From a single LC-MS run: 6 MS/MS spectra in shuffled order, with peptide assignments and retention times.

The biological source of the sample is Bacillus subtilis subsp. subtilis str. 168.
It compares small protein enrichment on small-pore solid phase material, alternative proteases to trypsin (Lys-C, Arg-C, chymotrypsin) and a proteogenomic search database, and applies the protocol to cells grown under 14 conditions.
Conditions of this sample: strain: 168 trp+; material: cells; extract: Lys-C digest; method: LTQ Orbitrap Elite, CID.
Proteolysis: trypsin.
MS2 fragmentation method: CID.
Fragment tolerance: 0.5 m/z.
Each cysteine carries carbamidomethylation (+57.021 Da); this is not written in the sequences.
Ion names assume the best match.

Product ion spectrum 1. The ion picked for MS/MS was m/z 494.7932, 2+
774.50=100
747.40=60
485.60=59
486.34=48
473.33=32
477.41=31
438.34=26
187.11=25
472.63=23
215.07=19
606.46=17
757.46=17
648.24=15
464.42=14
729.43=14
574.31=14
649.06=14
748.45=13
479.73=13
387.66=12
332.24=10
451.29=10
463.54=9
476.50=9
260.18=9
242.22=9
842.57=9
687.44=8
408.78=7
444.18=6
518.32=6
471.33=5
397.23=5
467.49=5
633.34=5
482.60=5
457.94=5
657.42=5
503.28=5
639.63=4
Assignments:
- 187.11: a2
- 215.07: b2
- 332.24: y3
- 397.23: b4-H2O
- 485.60: p-H2O++
- 503.28: y4
- 574.31: y5
- 657.42: b6
- 687.44: y6
- 757.46: y7-NH3
- 774.50: y7
- 842.57: b8
Best hit: TISLAK(+43.01)GQK (0.90)
Retention time: 30.6 min

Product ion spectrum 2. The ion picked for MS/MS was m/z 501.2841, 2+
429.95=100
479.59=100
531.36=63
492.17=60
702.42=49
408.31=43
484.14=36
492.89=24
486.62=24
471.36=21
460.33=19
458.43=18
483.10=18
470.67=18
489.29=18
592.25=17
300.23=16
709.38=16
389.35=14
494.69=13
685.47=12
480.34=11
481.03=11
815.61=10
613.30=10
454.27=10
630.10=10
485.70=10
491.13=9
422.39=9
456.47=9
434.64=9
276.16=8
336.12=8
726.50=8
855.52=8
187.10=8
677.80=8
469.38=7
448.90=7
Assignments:
- 187.10: b2
- 276.16: y2
- 300.23: b3
- 389.35: y3
- 408.31: y7++
- 454.27: b4-NH3
- 460.33: y4
- 471.36: b4
- 492.17: p-H2O++
- 531.36: y5
- 613.30: b6
- 685.47: y6-NH3
- 702.42: y6
- 709.38: b7-NH3
- 726.50: b7
- 815.61: y7
- 855.52: b8
Best hit: DALK(+43.01)AAIEK (0.90)
Retention time: 57.5 min

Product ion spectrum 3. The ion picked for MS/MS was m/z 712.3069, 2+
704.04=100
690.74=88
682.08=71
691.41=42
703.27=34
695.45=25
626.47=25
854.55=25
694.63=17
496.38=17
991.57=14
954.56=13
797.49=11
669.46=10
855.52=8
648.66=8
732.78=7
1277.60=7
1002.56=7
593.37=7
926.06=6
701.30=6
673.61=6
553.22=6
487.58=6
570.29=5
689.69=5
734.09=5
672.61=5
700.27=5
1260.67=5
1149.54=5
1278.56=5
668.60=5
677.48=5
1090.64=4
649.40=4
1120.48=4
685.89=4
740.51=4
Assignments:
- 496.38: y9++
- 553.22: b4-NH3
- 570.29: b4
- 593.37: y5
- 626.47: y11++
- 703.27: p-H2O++
- 740.51: y6
- 797.49: y7
- 854.55: y8
- 855.52: y8 isotope
- 991.57: y9
- 1002.56: b9
- 1120.48: y10
- 1149.54: b10
- 1260.67: b11-NH3
- 1277.60: b11
- 1278.56: b11 isotope
Best hit: (+43.01)-EMEHGGFGNFQK (0.85); else something unlisted (0.15)
Retention time: 61.4 min

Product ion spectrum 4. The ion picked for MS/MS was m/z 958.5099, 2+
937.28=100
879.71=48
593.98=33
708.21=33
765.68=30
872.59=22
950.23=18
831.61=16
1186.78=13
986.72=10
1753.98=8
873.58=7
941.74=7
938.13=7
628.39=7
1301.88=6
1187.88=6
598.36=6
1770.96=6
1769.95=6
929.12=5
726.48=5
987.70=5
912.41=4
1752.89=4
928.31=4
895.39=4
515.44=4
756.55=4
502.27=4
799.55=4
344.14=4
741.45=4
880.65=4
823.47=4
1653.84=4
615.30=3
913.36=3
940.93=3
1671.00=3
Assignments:
- 502.27: b4
- 515.44: y4
- 593.98: y10++
- 598.36: b5-NH3
- 615.30: b5
- 628.39: y5
- 708.21: y12++
- 756.55: y13-H2O++
- 765.68: y13++
- 872.59: y7
- 873.58: y7 isotope
- 879.71: y15++
- 912.41: b8-H2O
- 986.72: y8
- 987.70: y8 isotope
- 1186.78: y10
- 1187.88: y10 isotope
- 1301.88: y11
- 1653.84: b14-NH3
- 1671.00: b14
- 1752.89: b15-NH3
- 1769.95: b15
- 1770.96: b15 isotope
Best hit: (+43.01)-DIDDLDSLNPFLRLVK (0.90)
Retention time: 151.3 min

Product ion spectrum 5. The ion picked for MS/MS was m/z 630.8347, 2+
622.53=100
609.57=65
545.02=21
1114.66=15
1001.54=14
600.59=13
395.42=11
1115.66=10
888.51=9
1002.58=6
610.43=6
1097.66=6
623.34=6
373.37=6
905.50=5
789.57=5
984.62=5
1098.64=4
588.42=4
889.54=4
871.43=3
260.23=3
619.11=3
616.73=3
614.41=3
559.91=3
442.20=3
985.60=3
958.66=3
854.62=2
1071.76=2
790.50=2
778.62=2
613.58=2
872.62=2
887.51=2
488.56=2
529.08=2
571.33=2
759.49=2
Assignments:
- 260.23: y2
- 373.37: y3
- 395.42: y6++
- 545.02: y9++
- 759.49: b6
- 789.57: y6
- 790.50: y6 isotope
- 871.43: b7-NH3
- 872.62: b7-NH3 isotope
- 887.51: y7-NH3
- 888.51: b7
- 889.54: b7 isotope
- 958.66: y8-NH3
- 984.62: b8-NH3
- 985.60: b8-NH3 isotope
- 1001.54: b8
- 1002.58: b8 isotope
- 1071.76: y9-NH3
- 1097.66: b9-NH3
- 1098.64: b9-NH3 isotope
- 1114.66: b9
- 1115.66: b9 isotope
Best hit: (+43.01)-ELADRMELLK (0.90)
Retention time: 93.2 min

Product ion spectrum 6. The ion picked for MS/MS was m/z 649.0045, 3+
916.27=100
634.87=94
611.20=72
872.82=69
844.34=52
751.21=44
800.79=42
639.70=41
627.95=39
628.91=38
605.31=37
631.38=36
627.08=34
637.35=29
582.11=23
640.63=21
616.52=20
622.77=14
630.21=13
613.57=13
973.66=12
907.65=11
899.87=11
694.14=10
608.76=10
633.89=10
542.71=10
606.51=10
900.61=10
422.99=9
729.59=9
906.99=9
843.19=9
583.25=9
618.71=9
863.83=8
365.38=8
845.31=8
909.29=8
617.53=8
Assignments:
- 365.38: y6++
- 422.99: b8++ or y7++
- 582.11: y15+++
- 608.76: b11++
- 611.20: y16+++
- 616.52: y5
- 617.53: y5 isotope
- 694.14: y11++
- 729.59: y6
- 751.21: y12++
- 800.79: y13++
- 872.82: y15++
- 899.87: b16++
- 916.27: y16++
- 973.66: y8
Best hit: (+43.01)-ASGSVNREQEDIVKIEK (0.85); else something unlisted (0.15)
Retention time: 54.1 min